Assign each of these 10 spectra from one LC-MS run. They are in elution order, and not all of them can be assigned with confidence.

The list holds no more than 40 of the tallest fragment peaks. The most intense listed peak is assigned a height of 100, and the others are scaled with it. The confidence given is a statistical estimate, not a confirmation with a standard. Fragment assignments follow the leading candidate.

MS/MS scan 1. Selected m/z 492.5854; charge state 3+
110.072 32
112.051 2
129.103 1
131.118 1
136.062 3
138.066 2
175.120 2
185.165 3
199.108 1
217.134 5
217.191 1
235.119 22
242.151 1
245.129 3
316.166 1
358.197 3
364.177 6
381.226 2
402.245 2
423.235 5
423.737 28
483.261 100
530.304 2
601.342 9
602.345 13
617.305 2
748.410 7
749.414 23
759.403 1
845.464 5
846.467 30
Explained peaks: y11++ (617.31); b2+ (242.15); y1-H2O+ (129.10); y4-NH3+ (530.30)
Shortlist: {"LQGADNSQNFRPK picked at isotope +1": "low, 45%"}

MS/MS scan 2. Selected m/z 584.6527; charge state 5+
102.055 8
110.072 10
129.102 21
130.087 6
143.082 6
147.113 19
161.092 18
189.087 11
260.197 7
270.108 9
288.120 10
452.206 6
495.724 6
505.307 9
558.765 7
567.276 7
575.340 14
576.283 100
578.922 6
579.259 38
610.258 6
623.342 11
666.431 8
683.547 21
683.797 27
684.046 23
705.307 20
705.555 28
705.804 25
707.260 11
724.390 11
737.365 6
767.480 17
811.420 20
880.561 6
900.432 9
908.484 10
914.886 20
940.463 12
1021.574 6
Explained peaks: y1+ (147.11); y7+ (737.37); y8+ (900.43); y10++ (579.26); y15++ (914.89); y15+++ (610.26); b2+ (189.09); y1-H2O+ (129.10); y1-NH3+ (130.09); a2+ (161.09); imm E (102.06); imm H (110.07)
Shortlist: {"TSGGHAEHEGKPYC(cam)NHPC(cam)YSAMFGPK": "low, 60%"}

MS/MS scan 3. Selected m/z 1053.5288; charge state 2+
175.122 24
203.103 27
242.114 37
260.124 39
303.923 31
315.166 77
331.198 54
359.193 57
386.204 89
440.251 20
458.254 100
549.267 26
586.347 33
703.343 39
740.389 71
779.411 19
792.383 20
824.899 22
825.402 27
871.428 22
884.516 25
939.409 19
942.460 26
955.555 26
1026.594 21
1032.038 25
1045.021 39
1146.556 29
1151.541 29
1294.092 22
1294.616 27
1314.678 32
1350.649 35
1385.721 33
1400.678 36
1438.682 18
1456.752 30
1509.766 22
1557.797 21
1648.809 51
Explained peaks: y1+ (175.12); y3+ (458.25); y4+ (586.35); y8+ (884.52); y9+ (955.56); y10+ (1026.59); y12+ (1314.68); y13+ (1385.72); y14+ (1456.75); y15+ (1557.80); y15++ (779.41); b3+ (315.17); b4+ (386.20); b5+ (549.27); b8+ (792.38); b17+ (1648.81); b17++ (824.90); b7-H2O+ (703.34); parent-NH3++ (1045.02); b17++ isotope (825.40)
Shortlist: {"(carb)-SLAAYTAAC(cam)QAAGAAVKPWR": "fairly high, 85%"}
Modified residues: carbamylation on the N-terminus and carbamidomethylation on C9 | Molecular formula: C92H144N28O27S | Intensity explained: 54% | Backbone bonds with an ion: 12 of 19

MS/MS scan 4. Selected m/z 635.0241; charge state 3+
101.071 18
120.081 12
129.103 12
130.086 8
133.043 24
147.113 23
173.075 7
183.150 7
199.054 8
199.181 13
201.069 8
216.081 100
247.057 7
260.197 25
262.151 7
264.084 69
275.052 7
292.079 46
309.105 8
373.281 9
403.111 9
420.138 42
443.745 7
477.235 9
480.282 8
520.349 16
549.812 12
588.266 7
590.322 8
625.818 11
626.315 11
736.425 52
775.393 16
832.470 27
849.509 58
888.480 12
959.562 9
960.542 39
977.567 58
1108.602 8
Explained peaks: y1+ (147.11); y2+ (260.20); y3+ (373.28); b7+ (775.39); b8+ (888.48); y1-H2O+ (129.10); y1-NH3+ (130.09); y13-H2O++ (736.43); imm Q (101.07)
Shortlist: {"GIQDVYVLSEQQGLLLK": "fairly high, 85%"}
Modified residues: none | Molecular formula: C86H143N21O27 | Intensity explained: 21% | Backbone bonds with an ion: 5 of 16

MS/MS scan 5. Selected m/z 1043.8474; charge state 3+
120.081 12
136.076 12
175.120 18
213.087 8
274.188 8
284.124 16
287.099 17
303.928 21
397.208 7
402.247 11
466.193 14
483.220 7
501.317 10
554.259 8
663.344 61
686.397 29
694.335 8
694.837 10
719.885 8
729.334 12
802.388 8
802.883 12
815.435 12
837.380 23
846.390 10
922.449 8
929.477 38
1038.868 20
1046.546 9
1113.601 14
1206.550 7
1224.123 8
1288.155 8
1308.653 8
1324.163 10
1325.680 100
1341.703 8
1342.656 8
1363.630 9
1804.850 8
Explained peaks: y1+ (175.12); y2+ (274.19); y3+ (402.25); y4+ (501.32); y6+ (686.40); y7+ (815.44); y8+ (929.48); y10+ (1113.60); y12+ (1325.68); y12++ (663.34); y13++ (719.89); y21++ (1224.12); y23++ (1324.16); b3+ (287.10); b5+ (483.22); b6+ (554.26); b13++ (729.33); b14++ (802.88); b15++ (846.39); b16+ (1804.85); y12-NH3+ (1308.65); b5-NH3+ (466.19); b15-H2O++ (837.38); internal PD (213.09); internal PDA (284.12); internal PVAE (397.21); imm F (120.08)
Shortlist: {"N(deam)GNPVAENFRVEEFSLPDALNEGQVQVR": "medium, 75%", "NGN(deam)PVAENFRVEEFSLPDALNEGQVQVR": "very low, 20%"}
The fragments leave the site open.

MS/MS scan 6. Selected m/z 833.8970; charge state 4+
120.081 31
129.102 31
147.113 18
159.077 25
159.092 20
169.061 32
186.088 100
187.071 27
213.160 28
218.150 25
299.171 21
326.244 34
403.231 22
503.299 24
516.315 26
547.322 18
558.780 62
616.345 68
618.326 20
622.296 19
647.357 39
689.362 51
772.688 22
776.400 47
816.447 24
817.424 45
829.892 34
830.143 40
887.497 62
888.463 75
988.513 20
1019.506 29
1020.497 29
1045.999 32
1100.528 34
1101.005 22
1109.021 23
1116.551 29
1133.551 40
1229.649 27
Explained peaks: y1+ (147.11); y2+ (218.15); y4+ (503.30); y5+ (618.33); y6+ (689.36); y7+ (817.42); y8+ (888.46); y9+ (1019.51); y10+ (1116.55); y10++ (558.78); y19++ (1100.53); b2+ (186.09); b3+ (299.17); b10+ (1133.55); b19++ (1109.02); y1-H2O+ (129.10); b2-NH3+ (169.06); internal AD-CO (159.08); internal AD (187.07); imm F (120.08); imm W (159.09)
Shortlist: {"GQLSDDEKFLFVDKN(deam)FMNSPMAQADWVAK": "low, 50%", "GQLSDDEKFLFVDKNFMN(deam)SPMAQADWVAK": "very low, 35%"}
The fragments leave the site open.

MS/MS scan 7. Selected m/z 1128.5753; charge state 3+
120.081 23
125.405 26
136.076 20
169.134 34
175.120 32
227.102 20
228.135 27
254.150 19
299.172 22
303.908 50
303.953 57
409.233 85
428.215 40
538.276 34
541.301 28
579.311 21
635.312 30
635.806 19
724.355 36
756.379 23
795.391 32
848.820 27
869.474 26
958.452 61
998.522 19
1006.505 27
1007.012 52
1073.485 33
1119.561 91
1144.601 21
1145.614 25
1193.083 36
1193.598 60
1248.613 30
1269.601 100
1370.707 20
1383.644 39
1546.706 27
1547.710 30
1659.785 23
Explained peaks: y1+ (175.12); y3+ (409.23); y4+ (538.28); y5+ (724.36); y6+ (795.39); y7+ (958.45); y8+ (1073.49); y10+ (1269.60); y10++ (635.31); y11+ (1383.64); y12+ (1546.71); y13+ (1659.79); y17++ (1006.51); y19++ (1119.56); y20++ (1193.08); b2+ (228.14); b3+ (299.17); b4+ (428.22); b5+ (541.30); b7+ (756.38); b8+ (869.47); b10+ (1144.60); b12+ (1370.71); y21-NH3++ (1248.61); internal PE (227.10); internal PVG (254.15); internal PEPVGV (579.31); imm F (120.08); imm Y (136.08); y17++ isotope (1007.01); b10+ isotope (1145.61); y12+ isotope (1547.71)
Shortlist: {"LNAELSQLQFPEPVGVIYNPVDYAWEPHR picked at isotope +2": "high, 99%"}
Modified residues: none | Molecular formula: C157H229N39O45 | Intensity explained: 79% | Backbone bonds with an ion: 20 of 28

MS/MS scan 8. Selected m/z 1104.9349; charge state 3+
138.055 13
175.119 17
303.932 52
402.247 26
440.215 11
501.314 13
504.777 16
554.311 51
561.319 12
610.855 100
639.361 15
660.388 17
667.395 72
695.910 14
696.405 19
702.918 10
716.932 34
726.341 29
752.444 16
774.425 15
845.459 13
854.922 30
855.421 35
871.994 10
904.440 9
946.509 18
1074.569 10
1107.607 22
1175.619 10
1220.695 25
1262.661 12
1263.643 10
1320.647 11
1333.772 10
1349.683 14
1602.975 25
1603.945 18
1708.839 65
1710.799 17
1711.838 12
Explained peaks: y1+ (175.12); y3+ (402.25); y4+ (501.31); y6+ (774.43); y7+ (845.46); y8+ (946.51); y9+ (1074.57); y10+ (1175.62); y11+ (1262.66); y12+ (1349.68); y15+ (1708.84); y15++ (854.92); y16++ (904.44); b9++ (504.78); b10+ (1107.61); b10++ (554.31); b11+ (1220.70); b11++ (610.86); b12+ (1333.77); b12++ (667.40); b13++ (716.93); b14++ (752.44); b15+ (1602.98); y15++ isotope (855.42)
Shortlist: {"IIRGPEDQVVLLVAVPDFSSTQTAC(cam)LVNLR picked at isotope +2": "high, 99%"}
Modified residues: carbamidomethylation on C25 | Molecular formula: C146H244N40O45S | Intensity explained: 71% | Backbone bonds with an ion: 17 of 29

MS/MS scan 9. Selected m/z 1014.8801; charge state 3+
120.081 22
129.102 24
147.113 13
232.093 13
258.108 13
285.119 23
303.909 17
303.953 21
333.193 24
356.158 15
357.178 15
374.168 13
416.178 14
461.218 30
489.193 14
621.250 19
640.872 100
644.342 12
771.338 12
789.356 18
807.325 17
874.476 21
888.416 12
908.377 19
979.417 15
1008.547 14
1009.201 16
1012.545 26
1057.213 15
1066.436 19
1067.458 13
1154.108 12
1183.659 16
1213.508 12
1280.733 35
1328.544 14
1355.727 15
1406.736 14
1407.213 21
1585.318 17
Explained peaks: y1+ (147.11); y2+ (333.19); y5+ (644.34); y9+ (1012.55); b25++ (1355.73); y1-H2O+ (129.10); parent-NH3+++ (1009.20); imm F (120.08)
Shortlist: {"N(deam)FDEILRVVDSLQLTGTKPVATPVDWK": "very low, 25%", "NFDEILRVVDSLQLTGTKPVATPVDWK picked at isotope +1": "very low, 20%", "NFDEILRVVDSLQ(deam)LTGTKPVATPVDWK": "very low, 5%"}

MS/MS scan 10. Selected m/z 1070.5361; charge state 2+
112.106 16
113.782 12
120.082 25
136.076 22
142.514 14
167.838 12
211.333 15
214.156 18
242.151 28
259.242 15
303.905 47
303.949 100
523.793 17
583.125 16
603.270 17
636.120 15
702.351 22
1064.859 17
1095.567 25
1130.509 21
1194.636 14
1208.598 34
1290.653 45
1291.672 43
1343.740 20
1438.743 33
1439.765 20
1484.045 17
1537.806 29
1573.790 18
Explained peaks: y12+ (1438.74); y13+ (1537.81); b5+ (603.27); b6+ (702.35); b13+ (1439.77); imm F (120.08)
Shortlist: {"TN(deam)LSWVLQPKTVAC(cam)FC(cam)SK": "very low, 30%"}

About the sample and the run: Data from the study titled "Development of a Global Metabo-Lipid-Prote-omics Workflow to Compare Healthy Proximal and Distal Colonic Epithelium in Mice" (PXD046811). This one is from Mus musculus. Sample conditions: genotype: wild type; health: healthy. Protein cleavage by trypsin. Tandem mass spectra were obtained on Q Exactive HF-X by means of HCD fragmentation.